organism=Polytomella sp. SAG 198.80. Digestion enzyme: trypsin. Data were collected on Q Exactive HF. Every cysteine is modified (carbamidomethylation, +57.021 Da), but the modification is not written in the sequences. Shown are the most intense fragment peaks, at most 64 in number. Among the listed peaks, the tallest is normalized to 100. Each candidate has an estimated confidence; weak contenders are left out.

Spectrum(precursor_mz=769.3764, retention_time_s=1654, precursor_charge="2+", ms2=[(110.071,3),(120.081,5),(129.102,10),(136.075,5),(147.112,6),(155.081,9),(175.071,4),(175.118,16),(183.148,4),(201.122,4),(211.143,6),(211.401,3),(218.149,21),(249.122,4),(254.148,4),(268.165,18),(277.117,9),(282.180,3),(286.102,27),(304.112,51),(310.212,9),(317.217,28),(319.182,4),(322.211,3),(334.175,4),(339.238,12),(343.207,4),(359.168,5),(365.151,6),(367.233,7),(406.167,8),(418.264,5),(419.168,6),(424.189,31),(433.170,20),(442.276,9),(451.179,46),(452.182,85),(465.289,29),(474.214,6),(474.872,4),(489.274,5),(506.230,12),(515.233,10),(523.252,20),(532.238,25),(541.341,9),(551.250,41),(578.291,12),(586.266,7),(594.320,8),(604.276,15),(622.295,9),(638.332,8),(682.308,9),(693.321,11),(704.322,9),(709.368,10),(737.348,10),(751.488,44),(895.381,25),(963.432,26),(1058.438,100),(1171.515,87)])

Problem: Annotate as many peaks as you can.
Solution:
129.102,y1-H2O
136.075,immonium Y
147.112,y1
155.081,b2
268.165,b3
310.212,int. PLV
339.238,a4
367.233,b4
418.264,y4
578.291,y5
586.266,y10²⁺
693.321,y6
895.381,y8
1058.438,y9
1171.515,y10

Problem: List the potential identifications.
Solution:
- GPLVIYSDDCGITK | 90%